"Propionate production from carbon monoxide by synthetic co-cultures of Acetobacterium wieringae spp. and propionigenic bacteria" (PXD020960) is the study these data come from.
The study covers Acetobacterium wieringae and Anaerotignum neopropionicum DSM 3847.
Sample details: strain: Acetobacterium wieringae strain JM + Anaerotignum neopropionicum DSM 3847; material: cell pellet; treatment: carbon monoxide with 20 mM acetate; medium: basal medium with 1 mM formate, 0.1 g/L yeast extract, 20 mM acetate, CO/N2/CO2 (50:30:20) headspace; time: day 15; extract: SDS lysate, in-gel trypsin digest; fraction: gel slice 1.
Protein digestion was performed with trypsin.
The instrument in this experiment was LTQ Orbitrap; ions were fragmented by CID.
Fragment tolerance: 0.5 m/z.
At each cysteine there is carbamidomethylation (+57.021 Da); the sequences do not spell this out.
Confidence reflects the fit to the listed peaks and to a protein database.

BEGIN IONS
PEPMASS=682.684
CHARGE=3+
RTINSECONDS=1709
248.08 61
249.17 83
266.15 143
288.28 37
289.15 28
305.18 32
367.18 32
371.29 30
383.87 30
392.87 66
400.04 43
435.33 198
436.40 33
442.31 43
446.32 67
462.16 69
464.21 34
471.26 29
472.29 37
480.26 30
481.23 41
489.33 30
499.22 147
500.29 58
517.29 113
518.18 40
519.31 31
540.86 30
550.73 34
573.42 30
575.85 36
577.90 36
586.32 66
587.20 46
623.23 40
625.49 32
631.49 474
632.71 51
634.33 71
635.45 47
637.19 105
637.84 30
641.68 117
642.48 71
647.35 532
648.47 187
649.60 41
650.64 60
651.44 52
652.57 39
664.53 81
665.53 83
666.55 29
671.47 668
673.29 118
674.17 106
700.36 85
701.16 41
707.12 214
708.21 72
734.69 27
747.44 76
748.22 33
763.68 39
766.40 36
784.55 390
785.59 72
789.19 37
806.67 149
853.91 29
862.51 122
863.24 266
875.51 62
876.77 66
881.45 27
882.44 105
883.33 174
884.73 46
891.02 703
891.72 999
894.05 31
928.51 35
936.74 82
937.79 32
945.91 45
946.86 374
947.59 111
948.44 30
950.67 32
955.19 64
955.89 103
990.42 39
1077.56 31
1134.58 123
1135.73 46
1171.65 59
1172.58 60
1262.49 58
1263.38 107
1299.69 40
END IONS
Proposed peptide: HQGPTLIQCQVHPDFIR
Certainty: 0.99
Competing matches: -
Molecular formula: C90H140N28O25S; Theoretical neutral mass: 2045.0265 Da; Precursor neutral mass: 2045.030 Da
Assignments: 249.17 b2-NH3 | 266.15 b2 | 288.28 y2 | 305.18 b3-H2O | 435.33 y3 | 436.40 y3 M+1 | 586.32 y9 2+ | 634.33 b6 | 637.19 y16 3+ | 647.35 y5 | 648.47 y5 M+1 | 700.36 b12 2+ | 707.12 y11 2+ | 747.44 b7 | 766.40 y6-H2O | 784.55 y6 | 785.59 y6 M+1 | 806.67 b14 2+ | 862.51 y14 2+ | 875.51 b8 | 882.44 y15-NH3 2+ or y15-H2O 2+ | 891.02 y15 2+ | 936.74 b16 2+ | 955.19 y16 2+ | 1171.65 y9 | 1299.69 y10